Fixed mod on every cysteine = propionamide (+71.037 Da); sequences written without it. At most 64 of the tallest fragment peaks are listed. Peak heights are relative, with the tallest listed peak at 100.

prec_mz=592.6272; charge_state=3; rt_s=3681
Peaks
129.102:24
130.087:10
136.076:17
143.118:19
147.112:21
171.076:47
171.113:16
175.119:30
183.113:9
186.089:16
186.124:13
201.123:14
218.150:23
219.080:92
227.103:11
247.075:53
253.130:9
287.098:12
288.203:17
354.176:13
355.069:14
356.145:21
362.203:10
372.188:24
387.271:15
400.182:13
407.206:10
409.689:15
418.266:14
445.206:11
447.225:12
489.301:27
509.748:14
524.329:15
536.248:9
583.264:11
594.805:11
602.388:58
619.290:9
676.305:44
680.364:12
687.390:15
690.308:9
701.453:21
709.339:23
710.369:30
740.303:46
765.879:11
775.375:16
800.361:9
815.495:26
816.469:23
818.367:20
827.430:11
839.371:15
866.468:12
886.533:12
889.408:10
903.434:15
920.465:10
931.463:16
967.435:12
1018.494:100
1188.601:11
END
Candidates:
* QLLPEEVGAVGM[+15.9949]ETMR [90%]
Chemical formula: C74H126N20O26S2 | Monoisotopic mass: 1774.8594 Da | Protein: Probable D-lactate dehydrogenase, mitochondrial (LDHD, A0AAA9SMC1) | Residues: 477-492 | Protein's organism: Bos taurus
Peak assignments:
m/z 175.119: y1
m/z 407.206: y3
m/z 536.248: y4
m/z 676.305: y6-CH4SO
m/z 710.369: b6
m/z 740.303: y6
m/z 775.375: y7-CH4SO
m/z 839.371: y7
m/z 866.468: b8
m/z 903.434: y9-CH4SO
m/z 920.465: b9-NH3
m/z 967.435: y9
Likely co-fragmented peptide: ISVM[+15.9949]GGEQAANVLATVAK, charge 3, m/z 592.32; its peaks: y1 147.112, b2 201.123, y2 218.150, y4 418.266, b4 447.225, y5 489.301, y6 602.388, b7 690.308, y7 701.453, y8 815.495, b8 818.367, y9 886.533, b9 889.408

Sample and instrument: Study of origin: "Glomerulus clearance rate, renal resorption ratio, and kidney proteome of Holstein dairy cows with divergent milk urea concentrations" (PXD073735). Source species: Bos taurus. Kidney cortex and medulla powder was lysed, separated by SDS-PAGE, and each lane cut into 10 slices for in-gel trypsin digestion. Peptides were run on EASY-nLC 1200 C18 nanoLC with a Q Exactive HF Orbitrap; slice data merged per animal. Recorded for this sample: strain: German Holstein; material: kidney cortex and medulla; medium: total mixed ration, 15% crude protein. Proteolysis was carried out with trypsin. What were the spectra measured on? Q Exactive HF.